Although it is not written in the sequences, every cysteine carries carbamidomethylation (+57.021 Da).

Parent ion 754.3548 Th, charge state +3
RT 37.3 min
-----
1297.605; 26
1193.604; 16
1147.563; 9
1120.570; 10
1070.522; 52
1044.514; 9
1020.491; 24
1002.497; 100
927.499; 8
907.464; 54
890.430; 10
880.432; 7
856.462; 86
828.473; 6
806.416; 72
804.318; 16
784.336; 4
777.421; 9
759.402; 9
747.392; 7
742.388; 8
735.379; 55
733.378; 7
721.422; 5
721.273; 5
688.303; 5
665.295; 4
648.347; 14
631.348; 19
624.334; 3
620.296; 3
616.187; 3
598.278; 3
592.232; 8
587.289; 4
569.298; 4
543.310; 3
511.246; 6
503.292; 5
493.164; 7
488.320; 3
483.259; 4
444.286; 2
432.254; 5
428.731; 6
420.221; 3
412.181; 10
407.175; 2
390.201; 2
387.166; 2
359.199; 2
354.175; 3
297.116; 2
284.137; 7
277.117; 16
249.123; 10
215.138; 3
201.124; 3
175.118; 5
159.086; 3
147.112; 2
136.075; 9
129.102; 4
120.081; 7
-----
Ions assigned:
mz,ion
175.118,y1
488.320,y4
648.347,y5
735.379,y6
806.416,y7
907.464,y8
1070.522,y9
277.117,b2
390.201,b3
890.430,y8-17
249.123,a2
412.181,internal PEGQ
511.246,internal PEGQV
598.278,internal PEGQVS
120.081,immonium F
136.075,immonium Y
Putative IDs:
1. FELPEGQVSGM[Oxidation]YTASCLVTR | 99%
Chemical formula: C97H153N25O33S2
Theoretical neutral mass: 2260.0504 Da
Matched intensity: 40%
Cleavages seen: 9 of 19
Neutral mass: 2260.043 Da

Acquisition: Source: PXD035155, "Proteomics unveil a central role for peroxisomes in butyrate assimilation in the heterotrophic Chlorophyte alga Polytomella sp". Taxon: Polytomella sp. SAG 198.80. Experimental condition: strain: SAG 198.80; material: cells; medium: HBP medium with butyrate (1 gC/L); time: exponential growth phase. Protein cleavage by trypsin. Note that the instrument was Q Exactive HF.